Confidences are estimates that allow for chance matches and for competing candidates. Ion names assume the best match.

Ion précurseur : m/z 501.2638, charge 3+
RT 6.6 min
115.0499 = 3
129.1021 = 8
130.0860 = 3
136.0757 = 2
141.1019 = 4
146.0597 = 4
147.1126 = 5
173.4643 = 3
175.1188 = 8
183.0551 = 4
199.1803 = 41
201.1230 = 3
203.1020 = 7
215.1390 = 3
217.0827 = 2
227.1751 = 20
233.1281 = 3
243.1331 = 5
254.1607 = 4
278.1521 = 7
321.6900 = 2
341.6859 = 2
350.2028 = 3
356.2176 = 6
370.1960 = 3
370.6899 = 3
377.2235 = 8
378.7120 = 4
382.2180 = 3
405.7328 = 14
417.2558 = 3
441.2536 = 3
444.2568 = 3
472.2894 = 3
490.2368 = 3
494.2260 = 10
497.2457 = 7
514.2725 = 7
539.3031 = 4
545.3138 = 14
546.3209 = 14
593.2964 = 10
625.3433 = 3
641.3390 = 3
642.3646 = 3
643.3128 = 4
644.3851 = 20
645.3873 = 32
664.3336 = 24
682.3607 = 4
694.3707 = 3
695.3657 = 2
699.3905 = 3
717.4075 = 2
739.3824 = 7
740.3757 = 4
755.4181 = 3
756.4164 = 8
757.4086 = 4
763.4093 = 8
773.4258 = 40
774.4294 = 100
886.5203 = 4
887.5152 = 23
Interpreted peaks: y6 at 664.3336, y4 at 494.2260, y5 at 593.2964, y1-H2O at 129.1021, y7 at 763.4093, b4 at 497.2457, b5 at 739.3824, y2 at 278.1521, y1 at 147.1126, b2 at 254.1607, b3 at 382.2180, b5^2+ at 370.1960, y1-NH3 at 130.0860
Ranking:
- RPQDK(gg)VAVSEMK [99%]
Chemical formula: C62H108N20O21S; Theoretical neutral mass: 1500.7719 Da; Error: -1.5 ppm; Backbone bonds with an ion: 9 of 11; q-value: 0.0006; Organism: Mus musculus; Neutral mass: 1500.770 Da; Stretches of unproven order: R1-P2, S9-E10

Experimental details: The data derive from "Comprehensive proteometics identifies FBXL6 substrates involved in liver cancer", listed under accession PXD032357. The biological material was derived from Mus musculus. Sample conditions: material: liver tissue; health: hepatocellular carcinoma. Protease used: trypsin. Data were collected with HCD fragmentation on Orbitrap Fusion.